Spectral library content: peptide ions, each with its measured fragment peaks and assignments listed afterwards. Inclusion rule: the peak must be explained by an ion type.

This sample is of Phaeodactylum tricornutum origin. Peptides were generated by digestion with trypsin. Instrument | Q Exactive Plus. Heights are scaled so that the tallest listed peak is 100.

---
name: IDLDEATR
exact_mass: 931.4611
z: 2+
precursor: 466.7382
m_z: [86.097,158.092,175.118,201.123,229.118,245.076,259.139,276.166,316.113,330.176,344.145,347.203,458.235,476.245,591.272,704.354,801.371,819.381]
rel: [100.00,1.83,7.26,16.54,16.13,1.80,2.92,1.49,1.18,1.57,1.29,7.34,1.83,17.91,14.77,20.32,1.54,20.45]
annotation: ["immonium L/I","y1-NH3","y1","a2","b2","internal DE","y2-NH3","y2","internal DEA","y3-NH3","internal DLD","y3","y4-H2O","y4","y5","y6","y7-H2O","y7"]
Probability: 99%

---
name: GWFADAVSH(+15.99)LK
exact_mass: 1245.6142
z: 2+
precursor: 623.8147
m_z: [86.097,110.071,120.081,129.102,147.113,159.092,191.117,216.113,219.113,244.108,258.108,260.196,286.140,334.139,340.162,391.176,396.223,405.177,411.199,413.250,500.282,599.349,670.387,729.332,785.414,856.451,1003.519]
rel: [67.52,4.24,64.89,14.31,7.83,10.41,11.15,41.17,7.07,100.00,4.92,6.96,4.26,9.22,5.60,15.47,11.46,4.06,4.14,5.95,35.75,25.19,29.48,4.75,30.57,29.48,19.84]
annotation: ["immonium L/I","immonium H","immonium F","y1-H2O","y1","immonium W","internal FA-CO","a2","internal FA","b2","internal ADA","y2","internal DAV","internal FAD","internal VSH(+15.99)","b3","y3-NH3","internal FADA","internal AVSH(+15.99)","y3","y4","y5","y6","b7-H2O","y7","y8","y9"]
Probability: 90%

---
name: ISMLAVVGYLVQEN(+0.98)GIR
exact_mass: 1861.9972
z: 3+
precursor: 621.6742
m_z: [136.075,143.117,158.092,171.111,173.055,173.128,175.118,185.128,185.164,193.097,201.123,213.160,219.079,221.091,228.134,245.131,284.196,314.152,316.167,320.159,332.163,334.175,345.223,350.174,403.200,443.224,460.251,516.277,589.292,615.353,699.336,700.327,717.349,771.441,816.417,929.502,1092.557,1149.591,1248.647]
rel: [100.00,11.17,3.10,4.03,4.68,9.64,36.40,4.02,7.68,9.91,11.31,4.45,9.92,9.40,7.65,3.23,8.26,17.33,9.41,10.55,16.94,14.71,71.92,13.31,19.42,3.33,20.84,7.71,47.14,13.95,14.79,21.88,88.23,10.81,77.49,20.10,6.29,24.63,12.55]
annotation: ["immonium Y","internal AV-CO","y1-NH3","internal AV","internal N(+0.98)G","a2","y1","internal LA","internal LV-CO","internal GY-CO","b2","internal LV","internal SM","internal GY","internal VQ","internal ML","internal LAV","b3-H2O","internal MLA","internal VGY","b3","internal GYL","y3","y6-H2O++","internal SMLA","y4-NH3","y4","b5","y5","b6","y6-H2O","y6-NH3","y6","b8","y7","y8","y9","y10","y11"]
Probability: 98%